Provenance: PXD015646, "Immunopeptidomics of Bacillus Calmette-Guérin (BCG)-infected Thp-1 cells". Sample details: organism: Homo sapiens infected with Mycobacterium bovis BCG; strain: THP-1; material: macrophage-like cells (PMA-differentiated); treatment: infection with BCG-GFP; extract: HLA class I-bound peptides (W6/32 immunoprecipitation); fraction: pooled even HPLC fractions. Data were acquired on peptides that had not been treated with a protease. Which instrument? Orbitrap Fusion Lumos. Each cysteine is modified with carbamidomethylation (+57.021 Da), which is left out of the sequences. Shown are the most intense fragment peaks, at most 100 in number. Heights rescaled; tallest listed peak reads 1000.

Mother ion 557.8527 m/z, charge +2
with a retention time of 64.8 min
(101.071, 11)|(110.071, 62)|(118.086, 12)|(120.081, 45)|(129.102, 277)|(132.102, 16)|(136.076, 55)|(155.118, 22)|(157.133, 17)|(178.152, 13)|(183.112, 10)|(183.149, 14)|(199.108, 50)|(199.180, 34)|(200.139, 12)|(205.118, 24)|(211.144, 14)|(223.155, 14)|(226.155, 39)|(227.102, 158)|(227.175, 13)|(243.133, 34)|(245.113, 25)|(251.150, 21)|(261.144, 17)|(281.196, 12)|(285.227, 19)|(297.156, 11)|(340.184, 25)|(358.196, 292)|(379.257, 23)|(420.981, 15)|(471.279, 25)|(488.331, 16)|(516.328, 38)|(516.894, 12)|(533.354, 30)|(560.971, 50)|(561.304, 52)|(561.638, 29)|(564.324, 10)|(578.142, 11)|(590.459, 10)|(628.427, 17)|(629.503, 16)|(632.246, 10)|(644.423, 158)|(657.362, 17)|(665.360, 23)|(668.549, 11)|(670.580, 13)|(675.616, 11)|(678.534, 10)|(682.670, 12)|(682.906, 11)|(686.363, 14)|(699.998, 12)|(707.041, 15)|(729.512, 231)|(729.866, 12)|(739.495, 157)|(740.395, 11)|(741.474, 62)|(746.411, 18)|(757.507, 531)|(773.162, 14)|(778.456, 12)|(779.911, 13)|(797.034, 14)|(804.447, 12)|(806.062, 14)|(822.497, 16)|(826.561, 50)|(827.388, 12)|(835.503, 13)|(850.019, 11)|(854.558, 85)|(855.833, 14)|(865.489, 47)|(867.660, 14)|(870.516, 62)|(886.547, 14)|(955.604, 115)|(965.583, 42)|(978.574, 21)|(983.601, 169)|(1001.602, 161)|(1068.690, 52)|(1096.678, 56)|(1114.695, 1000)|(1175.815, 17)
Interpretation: RLFVKLPEI, probability 70% or RLVKFLPEI, probability 25%
Another sequence also explains some of the peaks.
Fragment matches for the leading candidate:
mz,ion
120.08,Imm-F
132.10,y1
243.13,y2-H2O
261.14,y2
340.18,y3-H2O
358.20,y3
379.26,b6++
471.28,y4
488.33,a4
516.33,b4
644.42,b5
729.51,a6
739.50,b6-H2O
757.51,b6
826.56,a7
854.56,b7
955.60,a8
965.58,b8-H2O
983.60,b8
1114.70,precursor